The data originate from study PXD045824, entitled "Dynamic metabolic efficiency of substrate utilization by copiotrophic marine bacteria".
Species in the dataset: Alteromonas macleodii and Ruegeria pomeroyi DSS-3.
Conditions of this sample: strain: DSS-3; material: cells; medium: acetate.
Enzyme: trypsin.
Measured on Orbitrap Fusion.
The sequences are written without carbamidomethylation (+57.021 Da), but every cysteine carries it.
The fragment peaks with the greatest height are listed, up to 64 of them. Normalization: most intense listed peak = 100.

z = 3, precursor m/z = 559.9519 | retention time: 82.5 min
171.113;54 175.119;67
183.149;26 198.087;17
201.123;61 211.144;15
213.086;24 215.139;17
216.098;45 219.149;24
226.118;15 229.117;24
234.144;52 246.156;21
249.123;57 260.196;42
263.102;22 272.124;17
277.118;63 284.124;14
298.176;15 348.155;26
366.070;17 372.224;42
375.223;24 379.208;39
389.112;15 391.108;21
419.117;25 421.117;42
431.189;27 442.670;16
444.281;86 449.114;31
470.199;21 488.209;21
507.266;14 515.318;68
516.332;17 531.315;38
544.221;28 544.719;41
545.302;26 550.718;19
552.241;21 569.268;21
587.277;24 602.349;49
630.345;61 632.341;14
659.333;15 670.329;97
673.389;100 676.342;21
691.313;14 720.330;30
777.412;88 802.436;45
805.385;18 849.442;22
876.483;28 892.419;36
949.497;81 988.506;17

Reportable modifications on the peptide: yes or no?
No modification to report.

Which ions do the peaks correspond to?
y7 = 777.412, y4 = 444.281, y5 = 515.318, y6 = 630.345, y2 = 234.144, y8 = 876.483, b5 = 431.189, b7 = 587.277, b7-H2O = 569.268, b6 = 488.209, b6-H2O = 470.199, int(PIS) = 298.176, int(DAP) = 284.124

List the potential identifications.
SGSQAGVSQVFDAPISK (0.99)
Likely also present: AVFEAAGVDLK, 2+, precursor 560.31. Ions: b2 = 171.113, y2 = 260.196, y3 = 375.223, y5 = 531.315, y6 = 602.349, y7 = 673.389, y9 = 949.497